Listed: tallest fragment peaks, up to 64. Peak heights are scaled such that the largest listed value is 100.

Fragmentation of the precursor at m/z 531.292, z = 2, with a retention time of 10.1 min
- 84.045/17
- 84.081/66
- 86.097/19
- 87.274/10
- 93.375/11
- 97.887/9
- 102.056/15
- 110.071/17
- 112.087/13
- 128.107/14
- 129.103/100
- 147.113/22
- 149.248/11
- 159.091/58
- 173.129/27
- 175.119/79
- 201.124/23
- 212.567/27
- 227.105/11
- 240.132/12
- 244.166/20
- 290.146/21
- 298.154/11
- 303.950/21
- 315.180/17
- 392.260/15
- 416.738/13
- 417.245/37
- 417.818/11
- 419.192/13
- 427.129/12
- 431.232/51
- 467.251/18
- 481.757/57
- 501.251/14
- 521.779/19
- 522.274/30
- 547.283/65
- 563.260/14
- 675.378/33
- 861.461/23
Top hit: VTWKKEDR (prob. 0.99)
Mods: none; Formula: C47H76N14O14; Calculated monoisotopic mass: 1060.5665 Da; Share of listed intensity explained: 54%; Cleavages seen: 7 of 7; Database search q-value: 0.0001
Fragment annotation: 84.045 E-18 immonium; 84.081 K-17 immonium; 102.056 E immonium; 112.087 R-17 immonium; 159.091 W immonium; 173.129 a2; 175.119 y1; 201.124 b2; 290.146 y2; 315.180 int(WK); 419.192 y3; 431.232 y6^2; 481.757 y7^2; 547.283 y4; 675.378 y5; 861.461 y6

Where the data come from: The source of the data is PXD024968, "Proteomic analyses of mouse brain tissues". Sample origin: Mus musculus. The protease used was trypsin. Acquired on Q Exactive HF with HCD.